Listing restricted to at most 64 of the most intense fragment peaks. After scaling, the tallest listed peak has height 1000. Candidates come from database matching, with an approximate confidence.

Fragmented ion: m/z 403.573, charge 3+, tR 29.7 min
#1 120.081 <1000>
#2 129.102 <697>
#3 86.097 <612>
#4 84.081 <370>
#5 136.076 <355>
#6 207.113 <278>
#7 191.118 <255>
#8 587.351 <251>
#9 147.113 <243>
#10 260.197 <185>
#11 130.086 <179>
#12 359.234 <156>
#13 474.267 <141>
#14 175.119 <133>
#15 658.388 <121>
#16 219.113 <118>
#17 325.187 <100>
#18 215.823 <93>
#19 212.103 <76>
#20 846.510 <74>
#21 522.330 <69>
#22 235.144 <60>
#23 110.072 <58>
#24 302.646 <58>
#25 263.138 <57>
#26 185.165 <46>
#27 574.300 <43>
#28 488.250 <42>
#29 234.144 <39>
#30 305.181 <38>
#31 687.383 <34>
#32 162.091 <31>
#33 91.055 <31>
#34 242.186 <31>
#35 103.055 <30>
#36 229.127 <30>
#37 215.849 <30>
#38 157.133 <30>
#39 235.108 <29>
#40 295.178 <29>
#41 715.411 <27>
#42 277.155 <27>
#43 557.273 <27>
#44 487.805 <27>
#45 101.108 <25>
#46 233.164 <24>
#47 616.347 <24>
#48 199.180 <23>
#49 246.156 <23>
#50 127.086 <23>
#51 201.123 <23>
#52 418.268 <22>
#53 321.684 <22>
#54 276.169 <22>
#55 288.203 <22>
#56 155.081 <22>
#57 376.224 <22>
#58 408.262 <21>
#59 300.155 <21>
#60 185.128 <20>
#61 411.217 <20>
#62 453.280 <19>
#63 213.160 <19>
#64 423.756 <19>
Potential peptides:
1. SFKPNLYVLK - 99%
PTMs: none
Molecular formula: C59H93N13O14
Calculated mass: 1207.6965 Da
Bond coverage: 6 of 9
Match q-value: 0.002
Protein match: Succinyl-CoA synthetase beta chain (EmuJ_000818100, A0A068Y734)
Residues: 60-69
Organism: Echinococcus multilocularis
Neutral mass: 1207.697 Da
Termini: one end was not made by the enzyme
Order not fixed by the main ion series: S1-F2, P4-N5, Y7-V8
Peak annotations:
m/z 84.081: Imm-K-NH3
m/z 86.097: Imm-L/I
m/z 101.108: Imm-K
m/z 120.081: Imm-F
m/z 129.102: y(1)-H2O
m/z 130.086: y(1)-NH3
m/z 136.076: Imm-Y
m/z 147.113: y(1)
m/z 185.165: VL-CO internal
m/z 207.113: a(2)
m/z 212.103: PN internal
m/z 213.160: VL internal
m/z 235.108: b(2)
m/z 235.144: YV-CO internal
m/z 242.186: y(2)-H2O
m/z 260.197: y(2)
m/z 263.138: YV internal
m/z 276.169: FK internal
m/z 277.155: LY internal
m/z 325.187: PNL internal
m/z 376.224: LYV internal
m/z 423.756: y(7)++
m/z 453.280: KPNL internal
m/z 487.805: y(8)++
m/z 488.250: PNLY internal
m/z 522.330: y(4)
m/z 557.273: b(5)-NH3
m/z 574.300: b(5)
m/z 687.383: b(6)
m/z 846.510: y(7)

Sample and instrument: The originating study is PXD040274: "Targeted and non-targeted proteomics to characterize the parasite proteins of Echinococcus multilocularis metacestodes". Taxon: Echinococcus multilocularis. Conditions of this sample: material: metacestode vesicle tissue; method: nanoLC C18, Q Exactive, data-dependent label-free. The enzyme used for digestion was trypsin. Fragmentation was carried out by HCD.